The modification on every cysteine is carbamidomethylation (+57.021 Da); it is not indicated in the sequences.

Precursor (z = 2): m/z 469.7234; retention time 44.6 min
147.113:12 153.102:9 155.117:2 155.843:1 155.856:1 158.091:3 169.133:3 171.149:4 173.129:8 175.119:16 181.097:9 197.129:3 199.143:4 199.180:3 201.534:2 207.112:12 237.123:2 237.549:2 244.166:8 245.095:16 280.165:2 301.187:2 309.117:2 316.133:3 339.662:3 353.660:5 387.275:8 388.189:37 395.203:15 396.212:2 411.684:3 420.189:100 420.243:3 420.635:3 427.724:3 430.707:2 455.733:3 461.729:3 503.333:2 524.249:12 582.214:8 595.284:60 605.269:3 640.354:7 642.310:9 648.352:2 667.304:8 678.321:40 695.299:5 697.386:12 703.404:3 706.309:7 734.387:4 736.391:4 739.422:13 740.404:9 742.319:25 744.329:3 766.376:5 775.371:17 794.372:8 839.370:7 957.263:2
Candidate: VPM[Oxidation]AEGYR
ID confidence: 99%
Mods: oxidation on M3
Elemental formula: C40H63N11O13S
Calculated monoisotopic mass: 937.4328 Da
Bonds covered: 6 of 7
From protein: Histidinol-phosphate aminotransferase (hisC, P60998)
Observed mass: 937.432 Da
Stretches of unproven order: G6-Y7
Ion assignments: 420.189 [y7^2], 595.284 [y5], 678.321 [y6-CH4SO], 388.189 [y7-CH4SO^2], 742.319 [y6], 775.371 [y7-CH4SO], 245.095 [PM[Oxidation] internal], 175.119 [y1], 395.203 [y3], 524.249 [y4], 839.370 [y7], 169.133 [a2], 197.129 [b2], 158.091 [y1-NH3], 316.133 [PM[Oxidation]A internal], 280.165 [b3-CH4SO]

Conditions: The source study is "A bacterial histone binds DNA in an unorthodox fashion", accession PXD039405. Conditions of this sample: organism: Bdellovibrio bacteriovorus; material: cells; extract: whole cell extract; method: Q Exactive, HCD, 120 min gradient. Proteins were digested with trypsin. Fragment ions were generated by HCD.